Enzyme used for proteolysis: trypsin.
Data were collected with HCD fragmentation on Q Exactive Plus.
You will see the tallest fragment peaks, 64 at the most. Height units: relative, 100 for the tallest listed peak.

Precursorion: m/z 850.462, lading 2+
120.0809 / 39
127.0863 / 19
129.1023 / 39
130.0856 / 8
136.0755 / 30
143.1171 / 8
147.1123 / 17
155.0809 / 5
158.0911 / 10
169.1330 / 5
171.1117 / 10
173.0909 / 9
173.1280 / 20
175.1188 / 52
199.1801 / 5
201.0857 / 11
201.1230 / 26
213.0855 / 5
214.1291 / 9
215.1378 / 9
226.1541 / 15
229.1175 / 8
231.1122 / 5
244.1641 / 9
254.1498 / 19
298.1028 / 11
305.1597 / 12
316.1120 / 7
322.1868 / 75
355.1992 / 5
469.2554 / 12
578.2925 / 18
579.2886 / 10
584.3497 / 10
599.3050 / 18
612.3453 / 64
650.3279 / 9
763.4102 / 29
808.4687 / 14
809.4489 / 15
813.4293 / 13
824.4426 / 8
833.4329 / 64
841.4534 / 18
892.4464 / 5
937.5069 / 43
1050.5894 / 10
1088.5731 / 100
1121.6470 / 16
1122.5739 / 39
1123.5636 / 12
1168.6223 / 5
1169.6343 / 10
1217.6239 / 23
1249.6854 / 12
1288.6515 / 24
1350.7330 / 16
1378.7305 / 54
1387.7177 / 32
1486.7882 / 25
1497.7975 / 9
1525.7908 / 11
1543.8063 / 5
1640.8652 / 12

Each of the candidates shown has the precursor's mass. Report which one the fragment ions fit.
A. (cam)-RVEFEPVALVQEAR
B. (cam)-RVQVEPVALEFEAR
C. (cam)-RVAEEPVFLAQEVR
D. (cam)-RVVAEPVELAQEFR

D: (cam)-RVVAEPVELAQEFR. Tally of matched b and y ions: 6 for A, 6 for B, 7 for C and 20 for D.

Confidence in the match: fairly high
Peak identities: 120.08 = imm(F), 143.12 = internal VA-CO, 158.09 = y1-NH3, 171.11 = internal VA, 173.09 = internal AE-CO, 175.12 = y1, 201.09 = internal AE, 201.12 = internal VE-CO, 214.13 = b1, 229.12 = internal VE, 305.16 = y2-NH3, 322.19 = y2, 469.26 = b8++, 579.29 = y4, 584.35 = a5, 612.35 = b5, 650.33 = y5, 763.41 = y6, 808.47 = b7, 841.45 = p-H2O++, 892.45 = y7, 937.51 = b8, 1050.59 = b9, 1088.57 = y9, 1217.62 = y10, 1249.69 = b11, 1288.65 = y11, 1350.73 = a12, 1378.73 = b12, 1387.72 = y12, 1486.79 = y13, 1497.80 = a13, 1525.79 = b13